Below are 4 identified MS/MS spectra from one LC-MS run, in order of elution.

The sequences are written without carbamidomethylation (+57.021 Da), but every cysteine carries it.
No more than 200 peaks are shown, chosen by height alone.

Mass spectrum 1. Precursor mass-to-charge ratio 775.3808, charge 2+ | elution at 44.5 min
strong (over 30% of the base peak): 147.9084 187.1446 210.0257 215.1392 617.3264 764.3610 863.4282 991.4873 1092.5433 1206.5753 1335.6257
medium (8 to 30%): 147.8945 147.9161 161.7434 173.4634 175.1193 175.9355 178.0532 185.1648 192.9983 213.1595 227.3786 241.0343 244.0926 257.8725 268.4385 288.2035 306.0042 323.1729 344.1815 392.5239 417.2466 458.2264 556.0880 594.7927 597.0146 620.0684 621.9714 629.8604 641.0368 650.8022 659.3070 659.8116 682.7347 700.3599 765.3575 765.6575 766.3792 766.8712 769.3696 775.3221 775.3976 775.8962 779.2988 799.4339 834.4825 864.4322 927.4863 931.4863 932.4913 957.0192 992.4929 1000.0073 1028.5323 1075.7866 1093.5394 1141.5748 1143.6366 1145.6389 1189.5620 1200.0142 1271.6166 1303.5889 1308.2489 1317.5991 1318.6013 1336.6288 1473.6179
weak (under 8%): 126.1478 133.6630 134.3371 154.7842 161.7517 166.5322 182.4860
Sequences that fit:
- TLENTQVM(+15.99)AEELR (confident, 99%)
Modified residues: oxidation on M8
Chemical formula: C63H108N18O25S
Protein match: Serine hydroxymethyltransferase (glyA, Q3ZZG3)
Taxon: Dehalococcoides mccartyi
Fragment annotation: 175.1193 = y1, 187.1446 = a2, 215.1392 = b2, 244.0926 = EN internal, 288.2035 = y2, 344.1815 = b3, 417.2466 = y3, 458.2264 = b4, 594.7927 = y10-18(2+), 617.3264 = y5, 659.3070 = y11-18(2+), 659.8116 = y11-18(2+) 13C, 700.3599 = y6-64, 764.3610 = y6, 765.3575 = y6 13C, 766.3792 = prec-18(2+), 766.8712 = prec-17(2+), 769.3696 = b7-17, 799.4339 = y7-64, 863.4282 = y7, 864.4322 = y7 13C, 927.4863 = y8-64, 991.4873 = y8, 992.4929 = y8 13C, 1028.5323 = y9-64, 1092.5433 = y9, 1093.5394 = y9 13C, 1189.5620 = y10-17, 1206.5753 = y10, 1271.6166 = y11-64, 1317.5991 = y11-18, 1318.6013 = y11-17, 1335.6257 = y11, 1336.6288 = y11 13C

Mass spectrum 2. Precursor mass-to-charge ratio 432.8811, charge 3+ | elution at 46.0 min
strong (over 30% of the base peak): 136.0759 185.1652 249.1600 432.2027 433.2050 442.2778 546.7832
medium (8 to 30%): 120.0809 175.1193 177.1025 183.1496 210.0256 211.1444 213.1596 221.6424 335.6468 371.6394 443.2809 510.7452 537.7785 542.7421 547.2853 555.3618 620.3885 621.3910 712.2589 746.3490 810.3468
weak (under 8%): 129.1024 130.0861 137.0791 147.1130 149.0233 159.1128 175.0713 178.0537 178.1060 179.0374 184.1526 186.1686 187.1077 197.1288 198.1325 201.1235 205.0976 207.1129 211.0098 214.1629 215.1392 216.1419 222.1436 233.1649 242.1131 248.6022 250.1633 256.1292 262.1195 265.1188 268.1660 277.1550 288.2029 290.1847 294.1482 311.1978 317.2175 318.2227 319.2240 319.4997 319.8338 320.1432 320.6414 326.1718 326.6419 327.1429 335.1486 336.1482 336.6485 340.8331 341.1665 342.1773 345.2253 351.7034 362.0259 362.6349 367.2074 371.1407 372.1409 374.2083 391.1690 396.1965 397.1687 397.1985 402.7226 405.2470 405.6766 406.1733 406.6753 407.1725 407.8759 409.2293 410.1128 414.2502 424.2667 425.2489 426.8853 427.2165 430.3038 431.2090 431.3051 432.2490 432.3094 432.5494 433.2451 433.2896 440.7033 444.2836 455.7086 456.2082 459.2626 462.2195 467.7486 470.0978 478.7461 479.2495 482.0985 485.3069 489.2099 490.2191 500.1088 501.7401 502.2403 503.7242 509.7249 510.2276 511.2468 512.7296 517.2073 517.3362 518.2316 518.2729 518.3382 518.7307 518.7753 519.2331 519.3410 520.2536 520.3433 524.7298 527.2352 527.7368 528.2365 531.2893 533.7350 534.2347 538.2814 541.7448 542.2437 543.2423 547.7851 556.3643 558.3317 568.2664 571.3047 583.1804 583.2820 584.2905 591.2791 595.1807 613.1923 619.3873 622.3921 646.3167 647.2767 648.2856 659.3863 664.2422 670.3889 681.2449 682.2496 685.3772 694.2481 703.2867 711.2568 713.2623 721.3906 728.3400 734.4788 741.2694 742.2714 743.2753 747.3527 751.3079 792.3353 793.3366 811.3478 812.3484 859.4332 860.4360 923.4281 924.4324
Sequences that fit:
- YLPLYTDHM(+15.99)K (confident, 99%)
Modified residues: oxidation on M9
Chemical formula: C60H89N13O17S
Protein match: Formate dehydrogenase, membrane subunit (cbdbA193, A0A916KLL5)
Taxon: Dehalococcoides mccartyi
Fragment annotation: 129.1024 = y1-18, 130.0861 = y1-17, 136.0759 = imm. Y, 137.0791 = imm. Y 13C, 147.1130 = y1, 249.1600 = a2, 250.1633 = a2 13C, 277.1550 = b2, 294.1482 = y2, 340.8331 = y8(3+), 341.1665 = y8(3+) 13C, 367.2074 = y3-64, 374.2083 = b3, 405.6766 = y6(2+), 431.2090 = y3, 462.2195 = y7(2+), 478.7461 = y8-64(2+), 479.2495 = y8-64(2+) 13C, 501.7401 = y8-18(2+), 502.2403 = y8-18(2+) 13C, 510.7452 = y8(2+), 511.2468 = y8(2+) 13C, 517.2073 = YTDH internal, 583.2820 = y5-64, 584.2905 = y5-64 13C, 647.2767 = y5, 648.2856 = y5 13C, 746.3490 = y6-64, 747.3527 = y6-64 13C, 792.3353 = y6-18, 793.3366 = y6-18 13C, 810.3468 = y6, 811.3478 = y6 13C, 812.3484 = y6 13C2, 859.4332 = y7-64, 860.4360 = y7-64 13C, 923.4281 = y7, 924.4324 = y7 13C

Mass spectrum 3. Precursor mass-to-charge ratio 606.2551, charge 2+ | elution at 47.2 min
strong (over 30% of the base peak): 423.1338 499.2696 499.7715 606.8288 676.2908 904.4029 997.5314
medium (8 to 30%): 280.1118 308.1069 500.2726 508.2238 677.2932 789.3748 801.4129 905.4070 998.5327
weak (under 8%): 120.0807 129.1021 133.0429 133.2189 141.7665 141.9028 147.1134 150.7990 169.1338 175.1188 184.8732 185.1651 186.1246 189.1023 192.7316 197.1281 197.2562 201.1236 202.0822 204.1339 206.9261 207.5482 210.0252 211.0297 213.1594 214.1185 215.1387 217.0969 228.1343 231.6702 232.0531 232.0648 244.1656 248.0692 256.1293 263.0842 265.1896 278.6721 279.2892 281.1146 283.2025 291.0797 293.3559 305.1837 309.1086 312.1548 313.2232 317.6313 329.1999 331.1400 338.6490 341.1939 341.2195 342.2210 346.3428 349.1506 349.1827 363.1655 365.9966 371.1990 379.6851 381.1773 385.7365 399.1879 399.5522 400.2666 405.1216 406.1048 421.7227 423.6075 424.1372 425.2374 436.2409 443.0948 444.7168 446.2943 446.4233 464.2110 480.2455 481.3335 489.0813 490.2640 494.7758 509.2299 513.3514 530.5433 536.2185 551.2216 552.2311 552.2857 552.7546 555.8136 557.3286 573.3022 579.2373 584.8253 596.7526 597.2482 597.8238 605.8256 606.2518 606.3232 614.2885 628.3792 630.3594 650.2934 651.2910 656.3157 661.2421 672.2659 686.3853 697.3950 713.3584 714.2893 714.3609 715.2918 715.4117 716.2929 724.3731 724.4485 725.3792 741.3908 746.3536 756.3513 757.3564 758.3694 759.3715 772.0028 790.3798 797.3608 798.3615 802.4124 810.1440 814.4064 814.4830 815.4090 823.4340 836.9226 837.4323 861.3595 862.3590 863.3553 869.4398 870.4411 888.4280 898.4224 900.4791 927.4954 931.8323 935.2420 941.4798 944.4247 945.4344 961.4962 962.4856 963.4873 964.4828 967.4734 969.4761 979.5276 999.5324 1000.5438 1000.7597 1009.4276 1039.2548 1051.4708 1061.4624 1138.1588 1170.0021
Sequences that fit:
- CFDIPDDSSR (confident, 99%)
Modified residues: only the fixed ones
Chemical formula: C49H74N14O20S
Protein match: DNA gyrase subunit A (gyrA, A0A916KNN1)
Taxon: Dehalococcoides mccartyi
Fragment annotation: 120.0807 = imm. F, 133.0429 = a1, 175.1188 = y1, 280.1118 = a2, 281.1146 = a2 13C, 308.1069 = b2, 309.1086 = b2 13C, 338.6490 = y6(2+), 349.1827 = y3, 405.1216 = b3-18, 423.1338 = b3, 424.1372 = b3 13C, 464.2110 = y4, 508.2238 = a4, 509.2299 = a4 13C, 536.2185 = b4, 579.2373 = y5, 597.2482 = prec-18(2+), 606.2518 = prec(2+), 676.2908 = y6, 677.2932 = y6 13C, 789.3748 = y7, 790.3798 = y7 13C, 904.4029 = y8, 905.4070 = y8 13C, 1051.4708 = y9

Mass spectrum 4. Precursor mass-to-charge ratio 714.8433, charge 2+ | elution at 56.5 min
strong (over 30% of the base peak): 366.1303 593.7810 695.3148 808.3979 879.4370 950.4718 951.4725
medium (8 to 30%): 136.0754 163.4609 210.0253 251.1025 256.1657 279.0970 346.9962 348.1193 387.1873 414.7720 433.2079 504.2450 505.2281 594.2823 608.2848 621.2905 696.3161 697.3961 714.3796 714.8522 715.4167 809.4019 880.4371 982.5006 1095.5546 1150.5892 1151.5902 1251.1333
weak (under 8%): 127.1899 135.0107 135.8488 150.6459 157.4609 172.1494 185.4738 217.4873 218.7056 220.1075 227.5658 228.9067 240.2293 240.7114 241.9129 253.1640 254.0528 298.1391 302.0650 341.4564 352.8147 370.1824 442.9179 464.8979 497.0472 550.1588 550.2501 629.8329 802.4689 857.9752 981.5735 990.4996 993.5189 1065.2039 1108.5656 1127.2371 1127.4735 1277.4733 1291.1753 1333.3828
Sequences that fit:
- YDSLAALSACTTR (confident, 99%)
Modified residues: only the fixed ones
Chemical formula: C59H97N17O22S
Protein match: ATP phosphoribosyltransferase (cbdbA828, A0A916KME3)
Taxon: Dehalococcoides mccartyi
Fragment annotation: 136.0754 = imm. Y, 251.1025 = a2, 256.1657 = LAA internal, 279.0970 = b2, 348.1193 = b3-18, 366.1303 = b3, 387.1873 = DSLA internal, 550.2501 = b5, 608.2848 = y5, 621.2905 = b6, 695.3148 = y6, 696.3161 = y6 13C, 808.3979 = y7, 809.4019 = y7 13C, 879.4370 = y8, 880.4371 = y8 13C, 950.4718 = y9, 951.4725 = y9 13C, 1150.5892 = y11, 1151.5902 = y11 13C

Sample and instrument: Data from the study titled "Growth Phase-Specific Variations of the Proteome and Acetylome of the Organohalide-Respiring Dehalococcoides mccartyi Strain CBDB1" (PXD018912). Source species: Dehalococcoides mccartyi CBDB1. The study examines how the proteome and the lysine acetylome of the organohalide-respiring bacterium Dehalococcoides mccartyi strain CBDB1 change across growth phases when it grows on 1,2,3-trichlorobenzene. Triplicate cultures were harvested in exponential and stationary phase. A second experiment also covered the inoculum and a control culture without electron acceptor, alongside transcript quantification of reductive dehalogenase genes. Proteins were subjected to digestion with trypsin.